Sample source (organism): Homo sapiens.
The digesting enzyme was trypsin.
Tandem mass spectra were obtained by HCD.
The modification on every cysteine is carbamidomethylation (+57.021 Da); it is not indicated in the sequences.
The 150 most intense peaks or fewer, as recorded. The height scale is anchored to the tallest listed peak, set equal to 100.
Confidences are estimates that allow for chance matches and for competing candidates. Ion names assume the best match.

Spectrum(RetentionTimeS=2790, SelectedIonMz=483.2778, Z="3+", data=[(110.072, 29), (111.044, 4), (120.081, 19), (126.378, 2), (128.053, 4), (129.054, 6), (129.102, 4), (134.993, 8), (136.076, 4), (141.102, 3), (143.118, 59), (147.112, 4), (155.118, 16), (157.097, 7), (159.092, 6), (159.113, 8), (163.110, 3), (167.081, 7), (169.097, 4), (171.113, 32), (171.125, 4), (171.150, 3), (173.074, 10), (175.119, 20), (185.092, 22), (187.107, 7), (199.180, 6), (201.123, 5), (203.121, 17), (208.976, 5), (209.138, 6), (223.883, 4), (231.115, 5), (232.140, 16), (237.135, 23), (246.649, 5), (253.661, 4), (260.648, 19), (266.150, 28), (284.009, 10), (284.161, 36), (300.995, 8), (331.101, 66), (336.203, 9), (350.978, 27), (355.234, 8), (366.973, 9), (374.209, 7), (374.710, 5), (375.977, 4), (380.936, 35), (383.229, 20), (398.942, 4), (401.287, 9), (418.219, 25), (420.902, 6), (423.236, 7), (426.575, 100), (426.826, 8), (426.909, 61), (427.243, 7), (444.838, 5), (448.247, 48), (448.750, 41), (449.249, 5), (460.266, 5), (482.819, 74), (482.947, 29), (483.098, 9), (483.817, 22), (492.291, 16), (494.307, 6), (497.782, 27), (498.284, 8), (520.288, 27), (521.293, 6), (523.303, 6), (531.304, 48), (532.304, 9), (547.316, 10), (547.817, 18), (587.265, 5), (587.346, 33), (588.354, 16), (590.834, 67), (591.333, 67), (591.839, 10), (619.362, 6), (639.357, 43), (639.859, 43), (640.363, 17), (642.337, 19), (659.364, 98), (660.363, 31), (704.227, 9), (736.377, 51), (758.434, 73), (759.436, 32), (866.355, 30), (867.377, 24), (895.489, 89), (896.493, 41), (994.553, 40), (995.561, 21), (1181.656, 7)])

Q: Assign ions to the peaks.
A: y1 +R at 175.119, y2 +G at 232.140, y3 +W at 418.219, y4 +L at 531.304, y5 +Q at 659.364, y6 +V at 758.434, y7 +H at 895.489, y7^2+ at 448.247, y8 +V at 994.553, y8^2+ at 497.782, y9^2+ +V at 547.316, y10^2+ +S at 590.834, y11^2+ +P at 639.357, y11^3+ at 426.575, b2 +VA at 171.113, y5-17 at 642.337, a2 at 143.118, internal-AP-28 at 141.102, internal-PS-28 at 157.097, internal-SV-28 at 159.113, internal-PS-18 at 167.081, internal-AP at 169.097, internal-PS at 185.092, internal-SV at 187.107, internal-VH-28 at 209.138, internal-VH at 237.135, internal-PSV-18 at 266.150, internal-PSV at 284.161, internal-VVH at 336.203, internal-PSVV at 383.229, internal-SVVH at 423.236, internal-PSVVH at 520.288, imm H at 110.072, imm W at 159.092, y11^3+ iso1 at 426.909, y11^3+ iso2 at 427.243, y7^2+ iso1 at 448.750, y7^2+ iso2 at 449.249, y8^2+ iso1 at 498.284, internal-PSVVH iso1 at 521.293, y4 iso1 at 532.304, y10^2+ iso1 at 591.333, y10^2+ iso2 at 591.839, y11^2+ iso1 at 639.859, y11^2+ iso2 at 640.363, y5 iso1 at 660.363, y6 iso1 at 759.436, y7 iso1 at 896.493, y8 iso1 at 995.561

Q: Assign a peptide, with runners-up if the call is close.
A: VAPSVVHVQLWGR
Conf.: 99%